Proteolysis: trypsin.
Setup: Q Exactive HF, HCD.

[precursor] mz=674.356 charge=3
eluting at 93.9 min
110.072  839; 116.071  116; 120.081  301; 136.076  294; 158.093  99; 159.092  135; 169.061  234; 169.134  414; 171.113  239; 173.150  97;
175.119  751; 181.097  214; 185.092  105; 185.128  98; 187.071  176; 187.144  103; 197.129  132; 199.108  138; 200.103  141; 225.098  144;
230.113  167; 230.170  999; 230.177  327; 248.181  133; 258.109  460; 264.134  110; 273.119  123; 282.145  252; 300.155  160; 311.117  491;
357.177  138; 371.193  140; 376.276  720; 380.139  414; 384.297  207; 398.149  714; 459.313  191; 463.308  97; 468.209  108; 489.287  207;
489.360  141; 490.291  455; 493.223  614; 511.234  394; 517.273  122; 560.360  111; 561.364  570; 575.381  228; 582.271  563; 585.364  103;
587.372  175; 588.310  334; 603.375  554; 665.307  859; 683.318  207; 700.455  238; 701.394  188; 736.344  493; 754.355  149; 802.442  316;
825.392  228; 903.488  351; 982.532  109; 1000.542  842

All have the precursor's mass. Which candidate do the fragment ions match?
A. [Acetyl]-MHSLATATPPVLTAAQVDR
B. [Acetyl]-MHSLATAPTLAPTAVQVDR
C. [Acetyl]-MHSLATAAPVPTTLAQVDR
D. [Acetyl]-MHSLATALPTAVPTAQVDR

(C)

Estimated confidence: 99%
Assignments:
110.072,H immonium
158.093,y1-NH3
169.134,internal PV-CO
171.113,internal PT-CO
175.119,y1
181.097,internal PT-H2O
185.128,internal LA
197.129,internal PV
199.108,internal PT
200.103,internal AQ
225.098,internal HS
273.119,y2-NH3
282.145,internal PTT-H2O
300.155,internal PTT
311.117,b2
380.139,b3-H2O
398.149,b3
493.223,b4-H2O
511.234,b4
517.273,y4
582.271,b5
588.310,y5
665.307,b6-H2O
683.318,b6
701.394,y6
736.344,b7-H2O
754.355,b7
802.442,y7
825.392,b8
903.488,y8
982.532,y9-H2O
1000.542,y9